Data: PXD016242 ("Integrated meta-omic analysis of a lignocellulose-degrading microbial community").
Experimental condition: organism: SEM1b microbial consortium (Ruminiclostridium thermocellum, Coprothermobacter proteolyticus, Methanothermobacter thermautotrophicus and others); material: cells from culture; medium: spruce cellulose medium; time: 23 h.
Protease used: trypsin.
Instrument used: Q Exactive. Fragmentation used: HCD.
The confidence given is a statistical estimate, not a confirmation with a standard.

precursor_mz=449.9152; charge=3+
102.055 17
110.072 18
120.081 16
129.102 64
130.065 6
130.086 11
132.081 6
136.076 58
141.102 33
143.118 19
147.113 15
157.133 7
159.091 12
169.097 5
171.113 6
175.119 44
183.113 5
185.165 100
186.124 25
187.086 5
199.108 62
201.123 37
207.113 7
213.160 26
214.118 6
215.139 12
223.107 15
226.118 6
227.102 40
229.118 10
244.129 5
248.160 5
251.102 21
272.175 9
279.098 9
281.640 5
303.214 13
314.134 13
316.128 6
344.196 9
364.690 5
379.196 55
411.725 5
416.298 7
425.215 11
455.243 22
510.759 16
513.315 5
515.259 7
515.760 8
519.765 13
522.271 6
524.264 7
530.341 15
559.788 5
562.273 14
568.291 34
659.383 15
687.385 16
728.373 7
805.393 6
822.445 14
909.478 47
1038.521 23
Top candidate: VLPESYENLKR (0.99)
Molecular formula: C60H98N16O19 | Calculated monoisotopic mass: 1346.7194 Da | Explained intensity: 59% | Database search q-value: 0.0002 | Protein match: Aspartokinase (Cthe_1375, A3DF78) | Protein positions: 159-169 | Observed mass: 1346.724 Da | Order taken from the database: V1-L2
Peak labels: 102.055 imm E, 136.076 imm Y, 175.119 y1, 185.165 a2, 199.108 int PE-CO, 213.160 b2, 223.107 int SY-CO, 227.102 int PE, 251.102 int SY, 303.214 y2, 314.134 int PES, 379.196 y9^3, 411.725 y6^2, 416.298 y3, 455.243 y7^2, 510.759 y8-H2O^2, 513.315 y4-NH3, 519.765 y8^2, 530.341 y4, 568.291 y9^2, 659.383 y5, 822.445 y6, 909.478 y7, 1038.521 y8